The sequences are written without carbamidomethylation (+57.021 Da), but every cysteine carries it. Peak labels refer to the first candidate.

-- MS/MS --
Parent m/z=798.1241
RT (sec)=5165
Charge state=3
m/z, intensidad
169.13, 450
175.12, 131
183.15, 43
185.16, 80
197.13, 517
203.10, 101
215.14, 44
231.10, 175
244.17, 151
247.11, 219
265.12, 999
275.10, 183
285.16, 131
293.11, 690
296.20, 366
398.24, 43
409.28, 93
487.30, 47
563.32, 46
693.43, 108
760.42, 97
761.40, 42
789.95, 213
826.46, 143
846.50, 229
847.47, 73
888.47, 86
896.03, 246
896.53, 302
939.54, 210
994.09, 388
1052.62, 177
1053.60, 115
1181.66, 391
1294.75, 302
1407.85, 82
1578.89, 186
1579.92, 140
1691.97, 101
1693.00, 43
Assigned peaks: y2 = 244.17, y7 = 826.46, y8 = 939.54, y9 = 1052.62, y10 = 1181.66, y11 = 1294.75, y14 = 1578.89, y14(2+) = 789.95, y15 = 1691.97, y15(2+) = 846.50, y16(2+) = 896.03, y18(2+) = 994.09, b2 = 293.11, b2-18 = 275.10, a2 = 265.12, int PV-28 = 169.13, int PV = 197.13, int LGN = 285.16, int PVV = 296.20, int LGNL = 398.24, int IPVV = 409.28, y16(2+) iso1 = 896.53
Peptide matches:
* EYIPVVLGNLIEIINRPNTPK | 0.99
Error: -0.9 ppm
Explained intensity: 80%
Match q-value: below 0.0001
Protein match: Importin N-terminal domain-containing protein (DPMN_081712, A0A9D3Y6T4)
Residues: 748-768
Species: Dreissena polymorpha
Neutral mass: 2391.350 Da
Residues whose order the peaks leave open: E1-Y2, P4-V5, G8-L10, N15-T19, P20-K21

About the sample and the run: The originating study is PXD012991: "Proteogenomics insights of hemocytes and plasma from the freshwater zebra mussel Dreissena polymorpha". Organism: Dreissena polymorpha. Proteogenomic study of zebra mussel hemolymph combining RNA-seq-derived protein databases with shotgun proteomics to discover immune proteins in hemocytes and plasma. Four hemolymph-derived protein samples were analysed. Digestion protease: trypsin. Mass spectrometer: Q Exactive.